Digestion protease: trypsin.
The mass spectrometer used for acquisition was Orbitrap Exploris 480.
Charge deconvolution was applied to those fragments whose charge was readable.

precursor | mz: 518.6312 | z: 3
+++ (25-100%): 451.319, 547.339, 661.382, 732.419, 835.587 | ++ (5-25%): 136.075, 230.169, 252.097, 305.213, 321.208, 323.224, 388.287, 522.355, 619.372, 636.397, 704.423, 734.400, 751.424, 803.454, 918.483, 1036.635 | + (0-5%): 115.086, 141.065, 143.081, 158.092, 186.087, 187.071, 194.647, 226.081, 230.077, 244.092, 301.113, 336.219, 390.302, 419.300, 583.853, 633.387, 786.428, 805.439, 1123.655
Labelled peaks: y1 +K(tmtpro) (451.319), y2 +A (522.355), y3 +N (636.397), y4 +D (751.424), b2 +(tmtpro)-LE (547.339), b3 +N (661.382), b4 +A (732.419), b5 +A (803.454), b6 +D (918.483), y3-NH3 (619.372), y4-NH3 (734.400), y5-NH3 (805.439), b5-NH3 (786.428), a1 (390.302), a3 (633.387), a4 (704.423), internal AA-CO (115.086), internal AA (143.081), internal NA-CO (158.092), internal NA (186.087), internal AD (187.071), internal EN-H2O (226.081), internal DN (230.077), internal EN (244.092), internal ADN (301.113), tag ion (305.213)
Peptide call: (tmtpro)-LENAADNAK(tmtpro) (99%)
Calculated monoisotopic mass: 1552.8706 Da
Error: +0.7 ppm
Share of listed intensity explained: 77%
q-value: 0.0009
Observed mass: 1552.872 Da
Residues the ladder does not order: L1-E2